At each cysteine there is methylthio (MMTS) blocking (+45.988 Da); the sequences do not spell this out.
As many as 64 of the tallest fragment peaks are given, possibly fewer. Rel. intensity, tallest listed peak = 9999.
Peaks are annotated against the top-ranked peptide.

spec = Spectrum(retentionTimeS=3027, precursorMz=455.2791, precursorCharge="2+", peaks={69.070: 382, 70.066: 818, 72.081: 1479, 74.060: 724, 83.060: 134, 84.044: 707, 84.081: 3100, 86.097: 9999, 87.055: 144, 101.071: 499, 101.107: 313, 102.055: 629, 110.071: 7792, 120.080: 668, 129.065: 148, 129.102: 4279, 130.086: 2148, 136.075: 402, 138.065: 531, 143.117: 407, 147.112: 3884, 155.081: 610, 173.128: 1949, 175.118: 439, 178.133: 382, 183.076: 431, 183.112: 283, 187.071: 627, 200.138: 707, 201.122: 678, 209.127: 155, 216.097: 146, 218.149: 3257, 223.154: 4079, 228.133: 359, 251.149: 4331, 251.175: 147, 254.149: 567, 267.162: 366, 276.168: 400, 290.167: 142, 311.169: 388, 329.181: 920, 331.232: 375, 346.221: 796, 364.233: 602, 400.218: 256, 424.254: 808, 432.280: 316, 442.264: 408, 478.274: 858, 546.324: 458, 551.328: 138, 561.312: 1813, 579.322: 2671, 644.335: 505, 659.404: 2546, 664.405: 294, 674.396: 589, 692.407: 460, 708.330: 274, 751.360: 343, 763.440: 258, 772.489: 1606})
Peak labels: 86.097 (immonium L/I), 110.071 (immonium H), 251.149 (b2), 129.102 (y1-18), 223.154 (a2), 147.112 (y1), 218.149 (y2), 84.081 (immonium K-17), 579.322 (b5), 659.404 (y6), 130.086 (y1-17), 561.312 (b5-18), 772.489 (y7), 329.181 (int(LNT)), 478.274 (b4), 346.221 (b3-18), 74.060 (immonium T), 200.138 (y2-18), 201.122 (y2-17), 364.233 (b3), 674.396 (b6-18), 692.407 (b6), 546.324 (y5), 442.264 (int(LLNT)), 311.169 (int(LNT-18)), 331.232 (y3), 228.133 (int(LN)), 432.280 (y4), 101.107 (immonium K), 763.440 (b7), 400.218 (int(NTIA)), 216.097 (int(NT)), 87.055 (immonium N), 290.167 (b5(2+)), 551.328 (a5)
Assignment: HLLNTIAK
Chance of being right: 99%
Other candidates: -
PTMs: none; Calculated mass: 908.5444 Da; Protein match: ERAD-associated E3 ubiquitin-protein ligase component HRD3 (HRD3, Q05787); Location: 32-39; Neutral mass: 908.544 Da; Order not shown by the fragments: none

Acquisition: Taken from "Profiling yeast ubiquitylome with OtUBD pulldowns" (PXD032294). The biological material was derived from Saccharomyces cerevisiae. Sample details: material: whole cell lysate, affinity pulldown eluate; medium: YPD; time: mid-exponential phase. For digestion, trypsin was used. The instrument was Q Exactive.